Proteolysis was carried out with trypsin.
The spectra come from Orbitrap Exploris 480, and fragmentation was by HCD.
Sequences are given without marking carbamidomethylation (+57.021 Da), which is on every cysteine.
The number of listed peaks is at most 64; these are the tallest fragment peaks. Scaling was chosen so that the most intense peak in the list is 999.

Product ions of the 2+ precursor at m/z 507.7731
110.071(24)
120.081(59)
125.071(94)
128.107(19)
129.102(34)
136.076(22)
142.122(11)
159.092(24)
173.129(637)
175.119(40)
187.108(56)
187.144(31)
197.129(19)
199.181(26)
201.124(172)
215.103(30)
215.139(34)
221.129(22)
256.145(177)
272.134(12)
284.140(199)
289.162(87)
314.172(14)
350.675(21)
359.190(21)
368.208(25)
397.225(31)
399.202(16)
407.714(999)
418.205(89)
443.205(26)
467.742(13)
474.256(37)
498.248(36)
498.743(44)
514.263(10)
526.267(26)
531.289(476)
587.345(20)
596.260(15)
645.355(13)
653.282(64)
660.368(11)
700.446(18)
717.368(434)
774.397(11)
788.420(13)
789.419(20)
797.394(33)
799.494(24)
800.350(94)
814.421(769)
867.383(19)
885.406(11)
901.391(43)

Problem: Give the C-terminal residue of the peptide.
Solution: R (arginine).

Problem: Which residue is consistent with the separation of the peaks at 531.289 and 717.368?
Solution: A residue mass of 186.079, that of tryptophan (W), matches the observed gap of 186.079.

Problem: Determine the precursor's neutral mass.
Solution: Subtract 1.00728 from the m/z and multiply the result by 2: 1013.532 Da.

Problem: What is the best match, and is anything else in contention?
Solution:
* TVPWLENR 0.99

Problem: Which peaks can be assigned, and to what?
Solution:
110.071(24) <n/a>
120.081(59) <n/a>
125.071(94) <n/a>
128.107(19) <n/a>
129.102(34) <n/a>
136.076(22) <n/a>
142.122(11) <n/a>
159.092(24) <imm. W>
173.129(637) <a2>
175.119(40) <y1>
187.108(56) <n/a>
187.144(31) <n/a>
197.129(19) <int(VP)>
199.181(26) <n/a>
201.124(172) <b2>
215.103(30) <n/a>
215.139(34) <n/a>
221.129(22) <n/a>
256.145(177) <int(PW-CO)>
272.134(12) <y2-NH3>
284.140(199) <int(PW)>
289.162(87) <y2>
314.172(14) <n/a>
350.675(21) <y5-NH3(2+)>
359.190(21) <y5(2+)>
368.208(25) <n/a>
397.225(31) <int(PWL)>
399.202(16) <y6-NH3(2+)>
407.714(999) <y6(2+)>
418.205(89) <y3>
443.205(26) <n/a>
467.742(13) <n/a>
474.256(37) <n/a>
498.248(36) <n/a>
498.743(44) <n/a>
514.263(10) <y4-NH3>
526.267(26) <int(PWLE)>
531.289(476) <y4>
587.345(20) <n/a>
596.260(15) <n/a>
645.355(13) <n/a>
653.282(64) <n/a>
660.368(11) <n/a>
700.446(18) <n/a>
717.368(434) <y5>
774.397(11) <n/a>
788.420(13) <n/a>
789.419(20) <n/a>
797.394(33) <y6-NH3>
799.494(24) <n/a>
800.350(94) <n/a>
814.421(769) <y6>
867.383(19) <n/a>
885.406(11) <n/a>
901.391(43) <n/a>

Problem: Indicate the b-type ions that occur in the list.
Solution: b2.